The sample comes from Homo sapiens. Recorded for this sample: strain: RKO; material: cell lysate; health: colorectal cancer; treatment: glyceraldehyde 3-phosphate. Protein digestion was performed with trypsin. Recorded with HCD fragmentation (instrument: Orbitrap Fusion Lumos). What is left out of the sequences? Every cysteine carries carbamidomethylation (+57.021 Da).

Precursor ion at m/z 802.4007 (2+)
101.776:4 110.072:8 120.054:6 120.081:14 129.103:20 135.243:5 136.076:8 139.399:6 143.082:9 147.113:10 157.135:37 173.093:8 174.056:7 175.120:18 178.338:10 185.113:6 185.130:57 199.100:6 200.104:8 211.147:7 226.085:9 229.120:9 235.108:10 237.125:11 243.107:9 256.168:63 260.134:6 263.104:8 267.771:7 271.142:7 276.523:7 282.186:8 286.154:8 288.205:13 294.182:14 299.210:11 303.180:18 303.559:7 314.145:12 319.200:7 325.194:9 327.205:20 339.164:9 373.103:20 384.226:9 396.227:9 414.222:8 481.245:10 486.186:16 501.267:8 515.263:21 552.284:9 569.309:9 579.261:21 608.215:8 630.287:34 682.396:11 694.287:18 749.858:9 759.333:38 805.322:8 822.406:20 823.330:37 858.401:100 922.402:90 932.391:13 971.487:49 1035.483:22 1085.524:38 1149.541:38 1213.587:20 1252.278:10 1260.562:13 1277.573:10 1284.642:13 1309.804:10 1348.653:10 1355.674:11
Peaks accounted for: y(1) +R 175.12 | y(2) +Q 303.18 | y(4) +M(ox)E 579.26 | y(5) +D 694.29 | y(6) +E 823.33 | y(7) +V 922.40 | y(8) +I 1035.48 | y(9) +N 1149.54 | b(2) +AL 185.13 | b(3) +A 256.17 | b(4) +A 327.21 | b(6) +QN 569.31 | b(7) +I 682.40 | y(2)-NH3 286.15 | y(4)-CH4SO 515.26 | y(6)-CH4SO 759.33 | y(6)-H2O 805.32 | y(7)-CH4SO 858.40 | y(8)-CH4SO 971.49 | y(9)-CH4SO 1085.52 | y(10)-CH4SO 1213.59 | y(10)-NH3 1260.56 | y(10)-H2O 2+ 630.29 | b(6)-NH3 552.28 | a(2) 157.14 | a(4) 299.21 | int AA 143.08 | int AQ 200.10 | int VE 229.12 | int AAQ 271.14 | int AQN 314.15 | int LAAQ 384.23
Likeliest peptide: ALAAQNIVEDM(ox)EQR
Probability correct: 0.99
Other possibilities: none
Chemical formula: C65H110N20O25S
Monoisotopic mass: 1602.7672 Da
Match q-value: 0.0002
Source protein: UDP-N-acetylhexosamine pyrophosphorylase (UAP1, Q16222)
Position in protein: 229-242
Species: Homo sapiens